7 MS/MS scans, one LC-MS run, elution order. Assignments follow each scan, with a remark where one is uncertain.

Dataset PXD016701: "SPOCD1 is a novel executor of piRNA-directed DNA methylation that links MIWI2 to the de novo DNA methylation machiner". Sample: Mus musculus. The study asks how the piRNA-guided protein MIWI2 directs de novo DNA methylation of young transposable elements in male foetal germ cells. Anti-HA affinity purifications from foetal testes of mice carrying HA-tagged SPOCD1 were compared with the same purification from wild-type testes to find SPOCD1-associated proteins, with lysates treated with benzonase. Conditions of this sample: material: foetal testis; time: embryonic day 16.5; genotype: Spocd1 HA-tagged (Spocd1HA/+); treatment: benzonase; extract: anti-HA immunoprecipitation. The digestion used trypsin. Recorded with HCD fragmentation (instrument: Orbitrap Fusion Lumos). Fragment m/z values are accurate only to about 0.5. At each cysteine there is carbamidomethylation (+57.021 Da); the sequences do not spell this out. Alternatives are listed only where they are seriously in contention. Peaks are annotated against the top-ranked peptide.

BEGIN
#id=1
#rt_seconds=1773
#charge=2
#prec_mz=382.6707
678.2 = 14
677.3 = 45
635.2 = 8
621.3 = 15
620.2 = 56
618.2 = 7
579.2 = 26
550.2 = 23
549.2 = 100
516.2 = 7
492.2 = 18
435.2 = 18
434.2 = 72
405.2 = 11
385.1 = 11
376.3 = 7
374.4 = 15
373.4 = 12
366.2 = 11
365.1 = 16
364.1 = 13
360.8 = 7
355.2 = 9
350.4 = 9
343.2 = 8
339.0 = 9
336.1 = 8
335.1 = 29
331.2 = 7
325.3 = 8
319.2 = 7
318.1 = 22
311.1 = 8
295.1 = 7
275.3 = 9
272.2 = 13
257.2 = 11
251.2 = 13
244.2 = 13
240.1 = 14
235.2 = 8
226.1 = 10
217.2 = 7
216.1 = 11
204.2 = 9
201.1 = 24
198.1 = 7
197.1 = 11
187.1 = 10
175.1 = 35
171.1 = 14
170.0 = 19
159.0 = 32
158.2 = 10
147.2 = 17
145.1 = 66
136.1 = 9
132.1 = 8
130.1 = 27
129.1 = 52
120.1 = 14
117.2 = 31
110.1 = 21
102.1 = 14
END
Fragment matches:
175.1: y1
335.1: y2
434.2: y3
549.2: y4
275.3: y4(2+)
620.2: y5
311.1: y5(2+)
677.3: y6
145.1: b2
216.1: b3
331.2: b4
318.1: y2-17
117.2: a2
435.2: y3 isotope
550.2: y4 isotope
621.3: y5 isotope
678.2: y6 isotope
Putative peptide: SGADVCR (confidence 0.99)
Calculated monoisotopic mass: 763.3283 Da; Precursor error: -1.9 ppm; Protein match: Condensin-2 complex subunit G2 (Ncapg2, Q6DFV1); Position in protein: 179-185; Protein's organism: Mus musculus

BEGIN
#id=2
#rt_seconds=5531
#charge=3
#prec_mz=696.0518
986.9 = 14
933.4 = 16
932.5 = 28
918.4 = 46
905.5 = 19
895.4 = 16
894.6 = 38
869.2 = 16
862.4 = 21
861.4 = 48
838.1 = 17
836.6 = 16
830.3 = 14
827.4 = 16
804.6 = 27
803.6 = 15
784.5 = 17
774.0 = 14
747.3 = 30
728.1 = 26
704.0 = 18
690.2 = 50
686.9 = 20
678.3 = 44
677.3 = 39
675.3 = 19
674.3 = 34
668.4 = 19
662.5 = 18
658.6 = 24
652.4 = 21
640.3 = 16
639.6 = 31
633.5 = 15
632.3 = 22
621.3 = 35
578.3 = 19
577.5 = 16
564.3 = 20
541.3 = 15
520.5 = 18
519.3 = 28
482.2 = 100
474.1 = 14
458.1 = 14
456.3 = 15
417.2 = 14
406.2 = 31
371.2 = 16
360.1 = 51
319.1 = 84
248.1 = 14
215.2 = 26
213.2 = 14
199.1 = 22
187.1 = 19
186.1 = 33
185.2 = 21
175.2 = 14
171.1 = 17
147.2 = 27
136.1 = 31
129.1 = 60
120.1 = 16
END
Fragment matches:
147.2: y1
248.1: y2
319.1: y3
406.2: y4
519.3: y5
632.3: y6
747.3: y7
861.4: y8
932.5: y9
838.1: y15(2+)
894.6: y16(2+)
639.6: y17(3+)
986.9: y18(2+)
658.6: y18(3+)
171.1: b2
541.3: b5
456.3: b8(2+)
728.1: b13(2+)
784.5: b14(2+)
129.1: y1-18
690.2: p-18(3+)
862.4: y8 isotope
933.4: y9 isotope
Putative peptide: IGKLEKELENANDLLSATK (confidence 0.99)
Calculated monoisotopic mass: 2085.1317 Da; Precursor error: +0.9 ppm; Protein match: Nucleoprotein TPR (Tpr, F6ZDS4); Position in protein: 420-438; Protein's organism: Mus musculus

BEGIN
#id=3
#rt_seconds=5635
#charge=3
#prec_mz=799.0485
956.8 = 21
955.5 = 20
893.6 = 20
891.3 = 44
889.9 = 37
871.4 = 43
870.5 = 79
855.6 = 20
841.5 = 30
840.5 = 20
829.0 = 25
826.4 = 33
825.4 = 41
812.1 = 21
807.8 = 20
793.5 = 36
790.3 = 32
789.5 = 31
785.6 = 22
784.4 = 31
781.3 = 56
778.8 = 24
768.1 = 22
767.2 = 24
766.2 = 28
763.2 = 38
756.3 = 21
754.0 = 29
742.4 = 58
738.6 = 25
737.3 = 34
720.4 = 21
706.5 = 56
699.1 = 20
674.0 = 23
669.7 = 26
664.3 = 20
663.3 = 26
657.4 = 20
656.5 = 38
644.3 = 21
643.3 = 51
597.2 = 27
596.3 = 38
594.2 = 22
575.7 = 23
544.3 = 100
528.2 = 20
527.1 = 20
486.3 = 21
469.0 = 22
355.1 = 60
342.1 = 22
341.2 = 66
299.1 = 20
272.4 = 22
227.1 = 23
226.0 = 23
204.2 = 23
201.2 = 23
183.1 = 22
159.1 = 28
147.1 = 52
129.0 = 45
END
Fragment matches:
544.3: y5
643.3: y6
742.4: y7
870.5: y9
955.5: y19(2+)
486.3: b5
656.5: b7
784.4: b8
575.7: b12(2+)
763.2: b15(2+)
720.4: y14-18(2+)
644.3: y6 isotope
657.4: b7 isotope
871.4: y9 isotope
Putative peptide: GPM[Oxidation]PSGIQGPNPMNMGAVVPQGSR (confidence 0.35); alternatively GPMPSGIQGPNPMNM[Oxidation]GAVVPQGSR (confidence 0.30); alternatively GPMPSGIQGPNPM[Oxidation]NMGAVVPQGSR (confidence 0.20)
The fragments leave the site open.
Protein match: Cleavage stimulation factor subunit 2 (Cstf2, Q8BIQ5); Position in protein: 479-502; Protein's organism: Mus musculus

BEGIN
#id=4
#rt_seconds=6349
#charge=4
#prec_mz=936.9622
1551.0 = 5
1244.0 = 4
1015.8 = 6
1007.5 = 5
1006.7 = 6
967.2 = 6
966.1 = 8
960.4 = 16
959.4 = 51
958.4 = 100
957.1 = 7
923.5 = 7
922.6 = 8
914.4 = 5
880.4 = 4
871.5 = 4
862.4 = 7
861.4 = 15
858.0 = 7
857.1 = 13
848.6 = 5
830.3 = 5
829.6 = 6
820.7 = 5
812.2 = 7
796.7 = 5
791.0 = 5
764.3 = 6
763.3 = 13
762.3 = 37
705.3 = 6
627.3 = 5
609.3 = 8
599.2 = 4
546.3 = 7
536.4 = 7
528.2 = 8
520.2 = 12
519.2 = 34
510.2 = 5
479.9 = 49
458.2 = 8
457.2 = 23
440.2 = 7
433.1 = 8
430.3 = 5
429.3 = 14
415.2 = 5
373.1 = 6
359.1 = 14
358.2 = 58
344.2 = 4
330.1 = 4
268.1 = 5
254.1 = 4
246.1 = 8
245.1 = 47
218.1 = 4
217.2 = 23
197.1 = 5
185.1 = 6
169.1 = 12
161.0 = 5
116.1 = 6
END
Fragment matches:
519.2: y4
705.3: y6
762.3: y7
861.4: y8
958.4: y9
479.9: y9(2+)
536.4: y10(2+)
433.1: b4
217.2: b4(2+)
546.3: b5
922.6: y17-17(2+)
268.1: b3-18
528.2: b5-18
627.3: b6-18
161.0: a2
520.2: y4 isotope
763.3: y7 isotope
862.4: y8 isotope
959.4: y9 isotope
Putative peptide: STPFIVPSSPTEQGGRKDEPMDMSVIPVGGEPFQK (confidence 0.90)
Calculated monoisotopic mass: 3743.8175 Da; Precursor error: +0.6 ppm

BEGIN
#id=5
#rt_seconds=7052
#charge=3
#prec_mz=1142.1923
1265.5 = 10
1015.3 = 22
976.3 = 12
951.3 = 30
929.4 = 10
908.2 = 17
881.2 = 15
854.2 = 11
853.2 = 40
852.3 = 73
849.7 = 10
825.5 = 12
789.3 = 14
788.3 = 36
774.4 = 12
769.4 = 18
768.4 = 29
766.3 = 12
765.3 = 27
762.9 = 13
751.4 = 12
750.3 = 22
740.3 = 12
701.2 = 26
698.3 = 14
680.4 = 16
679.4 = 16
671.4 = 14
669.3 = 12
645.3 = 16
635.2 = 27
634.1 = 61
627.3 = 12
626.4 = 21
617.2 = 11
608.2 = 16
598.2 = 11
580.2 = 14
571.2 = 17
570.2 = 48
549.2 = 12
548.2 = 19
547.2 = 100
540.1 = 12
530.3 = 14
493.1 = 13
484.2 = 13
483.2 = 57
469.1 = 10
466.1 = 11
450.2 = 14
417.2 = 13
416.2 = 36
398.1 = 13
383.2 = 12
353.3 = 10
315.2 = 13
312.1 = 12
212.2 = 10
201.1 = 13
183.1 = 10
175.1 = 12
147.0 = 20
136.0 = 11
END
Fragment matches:
175.1: y1
450.2: y4
547.2: y5
634.1: y6
765.3: y7
383.2: y7(2+)
852.3: y8
1015.3: y9
1265.5: y11
315.2: b3
416.2: b4
626.4: b6
768.4: b8
825.5: b9
929.4: b19(2+)
617.2: y6-17
398.1: b4-18
608.2: b6-18
679.4: b7-18
750.3: b8-18
136.0: Y immonium
417.2: b4 isotope
548.2: y5 isotope
635.2: y6 isotope
766.3: y7 isotope
769.4: b8 isotope
853.2: y8 isotope
Putative peptide: VSQTPIAAGTGPNFSLSDLESSSYYSMSPGAM[Oxidation]R (confidence 0.90)
Calculated monoisotopic mass: 3423.5599 Da; Precursor error: -1.4 ppm; Protein match: Nuclear factor 1 A-type (Nfia, Q02780); Position in protein: 254-286; Protein's organism: Mus musculus

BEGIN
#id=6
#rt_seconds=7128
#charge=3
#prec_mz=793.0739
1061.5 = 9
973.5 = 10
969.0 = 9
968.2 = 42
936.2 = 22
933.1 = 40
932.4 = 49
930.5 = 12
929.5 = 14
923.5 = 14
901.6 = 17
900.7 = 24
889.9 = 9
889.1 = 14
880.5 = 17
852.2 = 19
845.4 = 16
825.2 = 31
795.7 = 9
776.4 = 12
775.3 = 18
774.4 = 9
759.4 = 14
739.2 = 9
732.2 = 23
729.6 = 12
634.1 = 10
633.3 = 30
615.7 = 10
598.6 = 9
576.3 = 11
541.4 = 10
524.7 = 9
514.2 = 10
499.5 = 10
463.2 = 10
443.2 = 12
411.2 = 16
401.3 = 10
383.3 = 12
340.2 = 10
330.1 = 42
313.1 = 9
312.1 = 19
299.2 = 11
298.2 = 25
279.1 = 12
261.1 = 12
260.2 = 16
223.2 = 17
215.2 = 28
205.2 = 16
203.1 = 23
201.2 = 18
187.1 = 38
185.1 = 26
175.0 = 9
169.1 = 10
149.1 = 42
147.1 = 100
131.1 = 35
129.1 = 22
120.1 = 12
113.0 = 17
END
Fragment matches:
147.1: y1
260.2: y2
929.5: y8
759.4: y13(2+)
889.1: y15(2+)
932.4: y16(2+)
968.2: y17(2+)
215.2: b2
330.1: b3
443.2: b4
514.2: b5
129.1: y1-18
312.1: b3-18
187.1: a2
729.6: y6 or b7
825.2: y14(2+) or b15(2+)
Putative peptide: LTDLASQMAEM[Oxidation]QLAELRAEIK (confidence 0.90); alternatively LTDLASQM[Oxidation]AEMQLAELRAEIK (confidence 0.05)
The fragments leave the site open.
Calculated monoisotopic mass: 2376.2029 Da; Precursor error: -1.3 ppm; Protein match: SPATS2-like protein (Spats2l, Q91WJ7); Position in protein: 299-319; Protein's organism: Mus musculus

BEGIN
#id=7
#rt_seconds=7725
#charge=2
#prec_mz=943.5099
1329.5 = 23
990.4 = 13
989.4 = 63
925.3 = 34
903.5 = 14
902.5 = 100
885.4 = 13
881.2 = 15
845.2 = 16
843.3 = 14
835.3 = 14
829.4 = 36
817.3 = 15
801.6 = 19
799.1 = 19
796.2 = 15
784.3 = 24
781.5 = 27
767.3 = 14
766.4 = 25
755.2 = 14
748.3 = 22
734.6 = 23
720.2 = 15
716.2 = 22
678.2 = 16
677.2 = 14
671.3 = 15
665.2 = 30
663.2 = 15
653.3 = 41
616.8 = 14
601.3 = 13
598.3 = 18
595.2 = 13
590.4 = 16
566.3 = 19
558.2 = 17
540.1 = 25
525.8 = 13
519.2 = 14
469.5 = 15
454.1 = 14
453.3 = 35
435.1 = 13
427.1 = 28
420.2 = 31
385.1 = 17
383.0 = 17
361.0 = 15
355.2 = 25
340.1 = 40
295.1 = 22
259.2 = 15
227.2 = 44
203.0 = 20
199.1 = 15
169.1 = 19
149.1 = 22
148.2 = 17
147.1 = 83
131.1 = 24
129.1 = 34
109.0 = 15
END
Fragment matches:
147.1: y1
420.2: y3
590.4: y5
677.2: y6
902.5: y9
989.4: y10
665.2: y13(2+)
558.2: b5
671.3: b6
784.3: b7
129.1: y1-18
885.4: y9-17
427.1: b4-18
653.3: b6-18
766.4: b7-18
767.3: b7-18 isotope
903.5: y9 isotope
990.4: y10 isotope
Putative peptide: SMPELLLLSPAGSGLCLK (confidence 0.99)
Calculated monoisotopic mass: 1885.0053 Da; Precursor error: -0.0 ppm; Protein match: Zinc finger protein 318 (Znf318, Q99PP2); Position in protein: 1900-1917; Protein's organism: Mus musculus